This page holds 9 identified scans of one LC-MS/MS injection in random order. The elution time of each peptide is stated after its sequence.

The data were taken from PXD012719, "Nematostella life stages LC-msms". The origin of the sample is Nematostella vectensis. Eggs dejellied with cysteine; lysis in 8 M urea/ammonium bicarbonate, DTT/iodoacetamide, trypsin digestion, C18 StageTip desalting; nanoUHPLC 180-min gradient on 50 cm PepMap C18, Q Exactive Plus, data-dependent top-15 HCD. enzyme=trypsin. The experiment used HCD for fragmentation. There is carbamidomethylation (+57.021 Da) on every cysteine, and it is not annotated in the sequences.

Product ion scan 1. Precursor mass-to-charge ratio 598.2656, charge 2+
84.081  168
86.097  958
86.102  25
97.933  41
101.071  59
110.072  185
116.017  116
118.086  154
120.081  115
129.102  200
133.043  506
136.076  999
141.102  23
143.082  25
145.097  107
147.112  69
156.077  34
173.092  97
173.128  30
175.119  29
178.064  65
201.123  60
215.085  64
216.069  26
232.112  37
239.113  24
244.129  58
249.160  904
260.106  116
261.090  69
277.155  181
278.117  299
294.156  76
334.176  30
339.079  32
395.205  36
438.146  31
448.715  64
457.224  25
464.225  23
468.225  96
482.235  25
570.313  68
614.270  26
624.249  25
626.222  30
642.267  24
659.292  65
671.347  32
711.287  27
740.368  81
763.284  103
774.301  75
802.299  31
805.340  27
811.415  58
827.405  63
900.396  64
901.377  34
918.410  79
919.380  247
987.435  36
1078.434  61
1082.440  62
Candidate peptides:
1. LYGVHTSCCV, 0.99
Fragment assignments:
118.086 → y(1)
278.117 → y(2)
438.146 → y(3)
626.222 → y(5)
763.284 → y(6)
919.380 → y(8)
1082.440 → y(9)
277.155 → b(2)
334.176 → b(3)
570.313 → b(5)
671.347 → b(6)
918.410 → b(8)
1078.434 → b(9)
260.106 → y(2)-H2O
901.377 → y(8)-H2O
740.368 → b(7)-H2O
900.396 → b(8)-H2O
249.160 → a(2)
239.113 → int. HT
294.156 → int. GVH
395.205 → int. GVHT
86.097 → immonium L/I
110.072 → immonium H
133.043 → immonium C(cam)
136.076 → immonium Y
RT: 58.9 min

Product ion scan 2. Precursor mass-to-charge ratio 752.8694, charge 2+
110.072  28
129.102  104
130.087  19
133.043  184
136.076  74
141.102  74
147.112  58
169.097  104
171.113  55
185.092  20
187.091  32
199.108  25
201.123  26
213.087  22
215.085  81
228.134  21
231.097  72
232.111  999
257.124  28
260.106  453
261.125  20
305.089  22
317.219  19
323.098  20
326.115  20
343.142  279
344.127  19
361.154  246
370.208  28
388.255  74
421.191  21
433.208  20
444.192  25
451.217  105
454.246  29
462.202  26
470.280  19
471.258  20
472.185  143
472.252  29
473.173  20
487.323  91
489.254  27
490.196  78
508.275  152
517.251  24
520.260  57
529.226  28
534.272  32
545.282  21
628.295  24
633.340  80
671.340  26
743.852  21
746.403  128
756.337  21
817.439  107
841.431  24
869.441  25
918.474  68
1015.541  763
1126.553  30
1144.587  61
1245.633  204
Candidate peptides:
1. CVTEPTAGSDVAGIK, 0.99
Fragment assignments:
147.112 → y(1)
317.219 → y(3)
388.255 → y(4)
487.323 → y(5)
746.403 → y(8)
817.439 → y(9)
1015.541 → y(11)
508.275 → y(11)++
1144.587 → y(12)
1245.633 → y(13)
260.106 → b(2)
361.154 → b(3)
490.196 → b(4)
129.102 → y(1)-H2O
130.087 → y(1)-NH3
343.142 → b(3)-H2O
472.185 → b(4)-H2O
133.043 → a(1)
232.111 → a(2)
462.202 → a(4)
171.113 → int. VA
199.108 → int. PT
201.123 → int. VT
213.087 → int. TE-H2O
228.134 → int. VAG
231.097 → int. TE
529.226 → int. PTAGSD
RT: 59.1 min

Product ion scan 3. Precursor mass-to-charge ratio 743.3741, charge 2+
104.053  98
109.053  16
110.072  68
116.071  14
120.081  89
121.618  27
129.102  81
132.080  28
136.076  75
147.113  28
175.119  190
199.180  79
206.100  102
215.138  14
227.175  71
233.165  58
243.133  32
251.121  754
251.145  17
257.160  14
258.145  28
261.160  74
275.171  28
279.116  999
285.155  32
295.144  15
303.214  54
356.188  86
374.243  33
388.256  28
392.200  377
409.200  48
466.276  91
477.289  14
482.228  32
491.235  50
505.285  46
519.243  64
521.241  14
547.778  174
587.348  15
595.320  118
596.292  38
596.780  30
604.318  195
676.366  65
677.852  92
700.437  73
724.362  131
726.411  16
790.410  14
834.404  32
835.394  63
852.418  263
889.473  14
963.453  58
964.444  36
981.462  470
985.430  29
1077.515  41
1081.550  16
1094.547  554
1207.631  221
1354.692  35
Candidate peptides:
1. MFILEQEEYKR, 0.99
Fragment assignments:
175.119 → y(1)
303.214 → y(2)
466.276 → y(3)
595.320 → y(4)
724.362 → y(5)
852.418 → y(6)
981.462 → y(7)
491.235 → y(7)++
1094.547 → y(8)
547.778 → y(8)++
1207.631 → y(9)
604.318 → y(9)++
1354.692 → y(10)
677.852 → y(10)++
279.116 → b(2)
392.200 → b(3)
505.285 → b(4)
834.404 → y(6)-H2O
835.394 → y(6)-NH3
963.453 → y(7)-H2O
964.444 → y(7)-NH3
482.228 → y(7)-H2O++
1077.515 → y(8)-NH3
251.121 → a(2)
477.289 → a(4)
199.180 → int. IL-CO
215.138 → int. LE-CO
227.175 → int. IL
233.165 → int. FI-CO
243.133 → int. LE
261.160 → int. FI
374.243 → int. FIL
104.053 → immonium M
120.081 → immonium F
136.076 → immonium Y
RT: 71.4 min

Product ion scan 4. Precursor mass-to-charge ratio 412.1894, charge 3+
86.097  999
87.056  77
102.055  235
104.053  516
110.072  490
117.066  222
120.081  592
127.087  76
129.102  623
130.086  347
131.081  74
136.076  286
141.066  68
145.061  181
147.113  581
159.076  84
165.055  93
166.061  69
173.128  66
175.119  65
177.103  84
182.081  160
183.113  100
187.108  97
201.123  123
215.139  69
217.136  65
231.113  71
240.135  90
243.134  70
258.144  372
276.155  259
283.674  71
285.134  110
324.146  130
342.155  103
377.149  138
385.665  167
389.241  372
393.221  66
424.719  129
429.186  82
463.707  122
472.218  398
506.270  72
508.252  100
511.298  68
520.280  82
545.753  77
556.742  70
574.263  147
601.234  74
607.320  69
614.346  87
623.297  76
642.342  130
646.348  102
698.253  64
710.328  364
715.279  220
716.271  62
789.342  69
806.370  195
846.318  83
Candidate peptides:
1. SGFHGDNMLEK, 0.99
Fragment assignments:
147.113 → y(1)
276.155 → y(2)
389.241 → y(3)
520.280 → y(4)
806.370 → y(7)
472.218 → y(8)++
545.753 → y(9)++
574.263 → y(10)++
145.061 → b(2)
429.186 → b(4)
601.234 → b(6)
715.279 → b(7)
846.318 → b(8)
129.102 → y(1)-H2O
130.086 → y(1)-NH3
258.144 → y(2)-H2O
789.342 → y(7)-NH3
463.707 → y(8)-NH3++
698.253 → b(7)-NH3
117.066 → a(2)
215.139 → int. LE-CO
243.134 → int. LE
285.134 → int. FH
342.155 → int. GFH
86.097 → immonium L/I
87.056 → immonium N
102.055 → immonium E
104.053 → immonium M
110.072 → immonium H
120.081 → immonium F
RT: 51.2 min

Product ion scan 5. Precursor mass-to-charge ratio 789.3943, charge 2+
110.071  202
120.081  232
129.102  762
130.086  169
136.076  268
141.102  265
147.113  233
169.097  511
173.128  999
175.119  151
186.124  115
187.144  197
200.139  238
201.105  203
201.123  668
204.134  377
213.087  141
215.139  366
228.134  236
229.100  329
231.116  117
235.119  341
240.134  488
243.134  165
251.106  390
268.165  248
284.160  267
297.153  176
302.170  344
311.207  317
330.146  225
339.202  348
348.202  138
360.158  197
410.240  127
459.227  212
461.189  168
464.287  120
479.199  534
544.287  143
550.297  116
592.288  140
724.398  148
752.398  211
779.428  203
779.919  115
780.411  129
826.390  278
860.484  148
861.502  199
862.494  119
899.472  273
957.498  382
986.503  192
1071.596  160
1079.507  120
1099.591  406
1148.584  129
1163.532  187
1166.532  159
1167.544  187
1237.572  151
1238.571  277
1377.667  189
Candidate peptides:
1. TVTIEAHPHLPMTM, 0.99
Fragment assignments:
251.106 → y(2)
479.199 → y(4)
592.288 → y(5)
826.390 → y(7)
1163.532 → y(10)
1377.667 → y(12)
201.123 → b(2)
302.170 → b(3)
752.398 → b(7)
986.503 → b(9)
1099.591 → b(10)
550.297 → b(10)++
461.189 → y(4)-H2O
284.160 → b(3)-H2O
173.128 → a(2)
724.398 → a(7)
1071.596 → a(10)
330.146 → int. PMT
348.202 → int. PHL
110.071 → immonium H
RT: 80.0 min

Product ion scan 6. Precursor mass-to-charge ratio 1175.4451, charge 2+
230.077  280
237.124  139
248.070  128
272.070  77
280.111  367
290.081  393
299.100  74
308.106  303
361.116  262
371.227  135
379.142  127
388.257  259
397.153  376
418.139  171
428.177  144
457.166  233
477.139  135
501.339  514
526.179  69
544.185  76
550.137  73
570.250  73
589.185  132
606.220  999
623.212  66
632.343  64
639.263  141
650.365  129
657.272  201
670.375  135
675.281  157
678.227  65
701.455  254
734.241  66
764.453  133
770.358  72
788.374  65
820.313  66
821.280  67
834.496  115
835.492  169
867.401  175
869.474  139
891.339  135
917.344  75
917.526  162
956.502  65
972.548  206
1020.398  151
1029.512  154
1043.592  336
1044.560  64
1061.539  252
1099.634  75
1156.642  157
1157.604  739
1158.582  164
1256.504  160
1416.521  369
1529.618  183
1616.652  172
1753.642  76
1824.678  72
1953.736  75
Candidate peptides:
1. NDSCEQSICNCDKAAAECFA, 0.99
Fragment assignments:
237.124 → y(2)
397.153 → y(3)
867.401 → y(8)
1256.504 → y(11)
1416.521 → y(12)
1529.618 → y(13)
1616.652 → y(14)
230.077 → b(2)
477.139 → b(4)
734.241 → b(6)
821.280 → b(7)
1753.642 → b(15)
1824.678 → b(16)
1953.736 → b(17)
379.142 → y(3)-H2O
299.100 → b(3)-H2O
361.116 → int. AEC
418.139 → int. CEQ
550.137 → int. CNCD
RT: 74.1 min

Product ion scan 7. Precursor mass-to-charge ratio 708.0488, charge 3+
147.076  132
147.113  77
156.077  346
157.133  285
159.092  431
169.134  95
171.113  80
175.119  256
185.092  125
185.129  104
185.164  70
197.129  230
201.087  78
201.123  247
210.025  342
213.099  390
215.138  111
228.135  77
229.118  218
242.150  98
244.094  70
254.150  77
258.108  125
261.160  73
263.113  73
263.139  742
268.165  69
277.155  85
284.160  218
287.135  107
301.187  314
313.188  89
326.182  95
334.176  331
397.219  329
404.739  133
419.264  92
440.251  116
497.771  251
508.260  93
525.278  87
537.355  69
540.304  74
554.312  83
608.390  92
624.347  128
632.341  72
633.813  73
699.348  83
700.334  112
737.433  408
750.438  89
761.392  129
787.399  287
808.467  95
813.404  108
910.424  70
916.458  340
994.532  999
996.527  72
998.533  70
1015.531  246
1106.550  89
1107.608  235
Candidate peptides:
1. LRAPVAEAADLVEYVQALGH, 0.99
Fragment assignments:
156.077 → y(1)
213.099 → y(2)
326.182 → y(3)
397.219 → y(4)
525.278 → y(5)
263.139 → y(5)++
624.347 → y(6)
787.399 → y(7)
916.458 → y(8)
1015.531 → y(9)
508.260 → y(9)++
537.355 → b(5)
608.390 → b(6)
737.433 → b(7)
808.467 → b(8)
404.739 → b(8)++
440.251 → b(9)++
994.532 → b(10)
497.771 → b(10)++
1107.608 → b(11)
554.312 → b(11)++
996.527 → y(19)-NH3++
157.133 → int. AL-CO
169.134 → int. PV-CO
171.113 → int. VA
185.129 → int. AL
197.129 → int. PV
201.087 → int. AE
201.123 → int. DL-CO
228.135 → int. VQ
229.118 → int. DL
242.150 → int. ALG
258.108 → int. AAD
268.165 → int. APV
313.188 → int. QAL
RT: 130.0 min

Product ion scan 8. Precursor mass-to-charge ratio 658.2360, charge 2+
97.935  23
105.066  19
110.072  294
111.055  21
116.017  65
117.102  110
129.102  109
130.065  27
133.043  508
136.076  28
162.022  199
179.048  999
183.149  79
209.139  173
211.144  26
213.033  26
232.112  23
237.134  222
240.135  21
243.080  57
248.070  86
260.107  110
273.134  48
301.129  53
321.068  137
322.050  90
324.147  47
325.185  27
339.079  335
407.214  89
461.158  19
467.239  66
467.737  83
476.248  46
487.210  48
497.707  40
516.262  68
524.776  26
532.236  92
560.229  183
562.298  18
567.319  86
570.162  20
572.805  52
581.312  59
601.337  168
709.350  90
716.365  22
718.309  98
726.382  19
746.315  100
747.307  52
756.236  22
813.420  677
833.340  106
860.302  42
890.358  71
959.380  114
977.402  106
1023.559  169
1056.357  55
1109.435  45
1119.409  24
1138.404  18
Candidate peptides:
1. VCYHWSGSCC, 0.99
Fragment assignments:
179.048 → y(1)
339.079 → y(2)
570.162 → y(5)
756.236 → y(6)
1056.357 → y(8)
260.107 → b(2)
560.229 → b(4)
746.315 → b(5)
833.340 → b(6)
890.358 → b(7)
977.402 → b(8)
321.068 → y(2)-H2O
959.380 → b(8)-H2O
1119.409 → b(9)-H2O
232.112 → a(2)
532.236 → a(4)
718.309 → a(5)
461.158 → int. CYH
487.210 → int. YHW
110.072 → immonium H
133.043 → immonium C(cam)
136.076 → immonium Y
RT: 58.6 min

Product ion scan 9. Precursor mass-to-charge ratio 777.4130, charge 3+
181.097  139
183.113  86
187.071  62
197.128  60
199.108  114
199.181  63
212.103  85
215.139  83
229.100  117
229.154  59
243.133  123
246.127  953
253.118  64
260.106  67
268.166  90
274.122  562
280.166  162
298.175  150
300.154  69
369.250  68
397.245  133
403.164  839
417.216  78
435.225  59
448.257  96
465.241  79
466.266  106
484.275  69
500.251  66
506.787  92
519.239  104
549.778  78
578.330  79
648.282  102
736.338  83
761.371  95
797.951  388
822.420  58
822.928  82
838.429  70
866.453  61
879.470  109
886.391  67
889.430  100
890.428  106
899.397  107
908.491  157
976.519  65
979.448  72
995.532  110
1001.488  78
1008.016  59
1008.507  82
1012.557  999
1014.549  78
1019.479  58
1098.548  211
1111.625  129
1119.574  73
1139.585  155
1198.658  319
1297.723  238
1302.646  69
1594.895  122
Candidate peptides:
1. CLEIGYPTVVSVPHSIINGFK, 0.99
Fragment assignments:
465.241 → y(4)
578.330 → y(5)
1012.557 → y(9)
506.787 → y(9)++
1111.625 → y(10)
1198.658 → y(11)
1297.723 → y(12)
1594.895 → y(15)
797.951 → y(15)++
274.122 → b(2)
403.164 → b(3)
736.338 → b(6)
995.532 → y(9)-NH3
246.127 → a(2)
181.097 → int. PT-H2O
197.128 → int. VP
199.108 → int. PT
215.139 → int. LE-CO
243.133 → int. LE
280.166 → int. PTV-H2O
298.175 → int. PTV
300.154 → int. EIG
397.245 → int. PTVV
484.275 → int. PTVVS
RT: 113.7 min